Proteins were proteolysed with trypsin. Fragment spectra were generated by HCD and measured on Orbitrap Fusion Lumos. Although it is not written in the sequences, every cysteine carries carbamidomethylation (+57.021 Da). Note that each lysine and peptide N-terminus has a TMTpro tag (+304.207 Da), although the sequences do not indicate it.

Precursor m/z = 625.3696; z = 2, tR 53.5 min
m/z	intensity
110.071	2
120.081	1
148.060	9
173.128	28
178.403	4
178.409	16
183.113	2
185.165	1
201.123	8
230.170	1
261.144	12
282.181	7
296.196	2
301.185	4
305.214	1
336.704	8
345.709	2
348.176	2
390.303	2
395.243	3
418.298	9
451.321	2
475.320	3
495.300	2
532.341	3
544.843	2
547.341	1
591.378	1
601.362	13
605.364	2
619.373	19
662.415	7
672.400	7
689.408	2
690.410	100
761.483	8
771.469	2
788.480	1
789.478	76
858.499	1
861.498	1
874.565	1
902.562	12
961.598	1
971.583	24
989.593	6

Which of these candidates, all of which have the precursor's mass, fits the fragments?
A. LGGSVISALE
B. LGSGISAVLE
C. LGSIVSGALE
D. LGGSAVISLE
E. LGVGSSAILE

Candidate D. b and y ions matched to peaks: 7 for A, 6 for B, 5 for C, 11 for D and 5 for E.

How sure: 0.99
Matched peaks: 148.060 = y1; 173.128 = int. IS-CO; 183.113 = int. IS-H2O; 201.123 = int. IS; 261.144 = y2; 305.214 = cleaved tag; 348.176 = y3; 390.303 = a1; 418.298 = b1; 475.320 = b2; 532.341 = b3; 591.378 = a4; 601.362 = b4-H2O; 619.373 = b4; 662.415 = a5; 672.400 = b5-H2O; 690.410 = b5; 761.483 = a6; 771.469 = b6-H2O; 789.478 = b6; 874.565 = a7; 902.562 = b7; 961.598 = a8; 971.583 = b8-H2O; 989.593 = b8